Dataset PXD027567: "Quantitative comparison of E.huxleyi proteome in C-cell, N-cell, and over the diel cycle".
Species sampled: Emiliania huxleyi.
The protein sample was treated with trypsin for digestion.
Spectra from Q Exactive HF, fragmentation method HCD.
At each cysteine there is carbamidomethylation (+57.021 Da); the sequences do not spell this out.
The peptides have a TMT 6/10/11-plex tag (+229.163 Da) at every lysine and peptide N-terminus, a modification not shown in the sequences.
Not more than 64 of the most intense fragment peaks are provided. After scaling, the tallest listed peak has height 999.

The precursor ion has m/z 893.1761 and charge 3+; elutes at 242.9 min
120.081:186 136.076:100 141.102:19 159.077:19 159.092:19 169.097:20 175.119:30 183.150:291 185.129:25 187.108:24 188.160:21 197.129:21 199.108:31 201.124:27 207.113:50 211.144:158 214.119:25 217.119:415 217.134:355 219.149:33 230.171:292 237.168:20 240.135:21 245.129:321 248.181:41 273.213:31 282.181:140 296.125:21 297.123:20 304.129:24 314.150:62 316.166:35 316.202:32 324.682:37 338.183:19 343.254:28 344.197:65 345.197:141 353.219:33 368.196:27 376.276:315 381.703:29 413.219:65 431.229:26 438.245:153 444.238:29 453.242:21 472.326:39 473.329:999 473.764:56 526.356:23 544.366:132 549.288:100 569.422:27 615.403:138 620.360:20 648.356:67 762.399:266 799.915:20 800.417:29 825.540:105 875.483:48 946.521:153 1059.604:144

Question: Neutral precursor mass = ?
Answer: In daltons, 2676.506, from (m/z − 1.00728) × 3.

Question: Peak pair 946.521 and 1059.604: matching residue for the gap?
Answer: The interval measures 113.083 and matches leucine or isoleucine (L/I), residue mass 113.084.

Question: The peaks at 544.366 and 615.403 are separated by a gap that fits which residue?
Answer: Delta = 71.037; match: alanine (A) (residue mass 71.037).

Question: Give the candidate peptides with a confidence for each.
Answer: N(deam)GFVNLALPFVSFSEPIAAPK - 0.99

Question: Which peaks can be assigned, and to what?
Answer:
120.081: immonium F
141.102: int. AP-CO
169.097: int. AP
183.150: int. LP-CO
185.129: int. LA
187.108: int. VS
211.144: int. LP
214.119: int. VN
217.134: int. PF-CO
230.171: whole tag
237.168: y2 2+
240.135: int. AAP
245.129: int. PF
282.181: int. ALP
344.197: int. PFV
345.197: b1
353.219: int. PIAA
376.276: y1
431.229: int. PFVS
473.329: y2
526.356: y3-H2O
544.366: y3
549.288: b3
615.403: y4
620.360: a4
648.356: b4
762.399: b5
825.540: y6
875.483: b6
946.521: b7
1059.604: b8

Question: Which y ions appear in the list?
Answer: y1, y2, y3, y4 and y6.

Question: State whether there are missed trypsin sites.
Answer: Count: 0.